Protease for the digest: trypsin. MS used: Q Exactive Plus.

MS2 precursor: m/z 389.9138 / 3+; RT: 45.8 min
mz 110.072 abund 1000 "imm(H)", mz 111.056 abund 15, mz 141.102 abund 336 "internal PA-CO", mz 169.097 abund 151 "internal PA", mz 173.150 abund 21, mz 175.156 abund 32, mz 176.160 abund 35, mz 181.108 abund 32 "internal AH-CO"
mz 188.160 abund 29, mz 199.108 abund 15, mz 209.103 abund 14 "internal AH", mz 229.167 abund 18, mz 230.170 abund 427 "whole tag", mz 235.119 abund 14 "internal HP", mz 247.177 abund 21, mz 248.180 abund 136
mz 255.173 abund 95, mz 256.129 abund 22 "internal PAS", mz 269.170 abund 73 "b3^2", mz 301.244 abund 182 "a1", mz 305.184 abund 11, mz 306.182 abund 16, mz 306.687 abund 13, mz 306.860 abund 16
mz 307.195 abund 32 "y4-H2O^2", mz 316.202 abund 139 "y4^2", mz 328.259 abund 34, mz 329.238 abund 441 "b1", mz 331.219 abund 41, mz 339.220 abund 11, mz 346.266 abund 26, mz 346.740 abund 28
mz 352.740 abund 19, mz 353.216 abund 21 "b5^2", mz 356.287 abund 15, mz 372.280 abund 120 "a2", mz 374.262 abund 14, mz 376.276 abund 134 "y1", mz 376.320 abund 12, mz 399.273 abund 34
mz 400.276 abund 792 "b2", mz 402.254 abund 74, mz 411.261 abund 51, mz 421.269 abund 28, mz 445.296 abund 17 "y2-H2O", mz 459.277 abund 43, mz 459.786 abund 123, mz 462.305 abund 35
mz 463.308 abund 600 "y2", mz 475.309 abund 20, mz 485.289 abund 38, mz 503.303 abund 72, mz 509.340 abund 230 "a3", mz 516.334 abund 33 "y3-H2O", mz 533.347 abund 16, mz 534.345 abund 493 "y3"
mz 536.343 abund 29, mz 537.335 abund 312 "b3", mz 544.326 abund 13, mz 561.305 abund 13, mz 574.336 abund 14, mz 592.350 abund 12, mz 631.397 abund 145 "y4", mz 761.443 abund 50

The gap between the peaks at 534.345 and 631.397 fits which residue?
Between the peaks lies a gap of 97.052, matching proline (P), for which the residue mass is 97.053.

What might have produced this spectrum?
[TMT6plex]-VAHPASK[TMT6plex]
Reliability: 99%